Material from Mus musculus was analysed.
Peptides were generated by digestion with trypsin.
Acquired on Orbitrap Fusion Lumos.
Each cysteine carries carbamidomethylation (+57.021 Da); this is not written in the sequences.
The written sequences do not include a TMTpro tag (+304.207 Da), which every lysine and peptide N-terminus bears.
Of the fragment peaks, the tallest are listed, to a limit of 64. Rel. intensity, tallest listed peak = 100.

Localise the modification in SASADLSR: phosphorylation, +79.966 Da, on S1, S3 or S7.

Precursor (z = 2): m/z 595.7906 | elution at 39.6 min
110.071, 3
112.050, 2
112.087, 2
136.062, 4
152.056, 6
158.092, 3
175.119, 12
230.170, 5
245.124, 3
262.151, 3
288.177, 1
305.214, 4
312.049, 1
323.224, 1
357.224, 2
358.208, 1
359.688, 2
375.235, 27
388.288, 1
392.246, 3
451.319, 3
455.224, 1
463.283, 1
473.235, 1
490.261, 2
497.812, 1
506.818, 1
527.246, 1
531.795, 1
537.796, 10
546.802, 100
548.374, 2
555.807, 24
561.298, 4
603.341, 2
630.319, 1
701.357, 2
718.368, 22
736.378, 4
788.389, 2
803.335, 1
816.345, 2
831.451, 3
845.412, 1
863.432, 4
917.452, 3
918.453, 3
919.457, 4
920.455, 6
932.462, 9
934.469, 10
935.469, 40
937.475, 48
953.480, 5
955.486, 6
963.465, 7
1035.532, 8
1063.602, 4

The site that agrees with b1 at 392.246 and b2 at 463.283 is S3 and not S1. Placement on S3 fits y2 at 262.151, y3 at 375.235 and y5 at 561.298; placement on S7 does not. Answer: S3 (SAS[+79.9663]ADLSR).

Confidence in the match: 0.99
Peak annotations: immonium R-17 = 112.087, y1-17 = 158.092, y1 = 175.119, y2-17 = 245.124, y2 = 262.151, whole tag = 305.214, y3-18 = 357.224, y3-17 = 358.208, y3 = 375.235, b1 = 392.246, b2 = 463.283, y4-17 = 473.235, y4 = 490.261, precursor-98^2+ = 546.802, y5 = 561.298, b4-98 = 603.341, y6-98 = 630.319, y7-98 = 701.357, b5-98 = 718.368, b5 = 816.345, b6-98 = 831.451